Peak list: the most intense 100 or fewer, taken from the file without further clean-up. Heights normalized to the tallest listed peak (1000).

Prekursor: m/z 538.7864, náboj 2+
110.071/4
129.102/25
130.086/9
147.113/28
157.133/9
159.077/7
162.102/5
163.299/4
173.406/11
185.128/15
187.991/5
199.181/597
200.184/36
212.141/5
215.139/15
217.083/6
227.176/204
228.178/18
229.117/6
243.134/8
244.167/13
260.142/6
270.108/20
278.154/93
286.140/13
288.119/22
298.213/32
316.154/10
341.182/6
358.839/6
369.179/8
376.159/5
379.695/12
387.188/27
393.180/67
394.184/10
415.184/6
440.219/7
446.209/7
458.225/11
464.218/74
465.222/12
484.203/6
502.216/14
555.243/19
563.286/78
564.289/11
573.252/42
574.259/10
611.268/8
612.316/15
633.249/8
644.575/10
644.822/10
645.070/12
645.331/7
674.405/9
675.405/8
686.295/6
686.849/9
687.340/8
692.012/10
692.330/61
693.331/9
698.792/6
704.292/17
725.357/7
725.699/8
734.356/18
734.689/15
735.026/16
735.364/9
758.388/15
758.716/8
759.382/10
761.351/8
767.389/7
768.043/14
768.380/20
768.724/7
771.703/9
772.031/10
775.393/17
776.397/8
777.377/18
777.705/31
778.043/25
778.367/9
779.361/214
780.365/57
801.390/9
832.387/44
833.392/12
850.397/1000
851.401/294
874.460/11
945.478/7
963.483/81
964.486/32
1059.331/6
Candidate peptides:
1. LIASEVADMK - 99%
Mods: none
Molecular formula: C46H81N11O16S
Precursor error: -0.1 ppm
Cleavages seen: 9 of 9
Order not shown by the fragments: none
Interpreted peaks: 129.102 y1-H2O+, 130.086 y1-NH3+, 147.113 y1+, 157.133 internal IA-CO, 159.077 internal AS, 185.128 internal IA, 199.181 a2+, 200.184 a2+ 13C, 217.083 internal SE, 227.176 b2+, 228.178 b2+ 13C, 229.117 internal EV, 260.142 y2-H2O+, 270.108 internal ASE-H2O, 278.154 y2+, 286.140 internal VAD, 288.119 internal ASE, 298.213 b3+, 387.188 internal ASEV, 393.180 y3+, 394.184 y3+ 13C, 415.184 internal EVAD, 446.209 y4-H2O+, 464.218 y4+, 465.222 y4+ 13C, 563.286 y5+, 564.289 y5+ 13C, 692.330 y6+, 693.331 y6+ 13C, 761.351 y7-H2O+, 779.361 y7+, 780.365 y7+ 13C, 832.387 y8-H2O+, 833.392 y8-H2O+ 13C, 850.397 y8+, 851.401 y8+ 13C, 945.478 y9-H2O+, 963.483 y9+, 964.486 y9+ 13C

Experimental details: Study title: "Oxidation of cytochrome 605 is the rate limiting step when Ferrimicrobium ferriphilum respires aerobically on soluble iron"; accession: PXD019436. The origin of the sample is Ferrimicrobium acidiphilum DSM 19497. Conditions of this sample: strain: DSM 19497; material: cells. Digest: trypsin. Instrument: Orbitrap Fusion (fragmentation by HCD).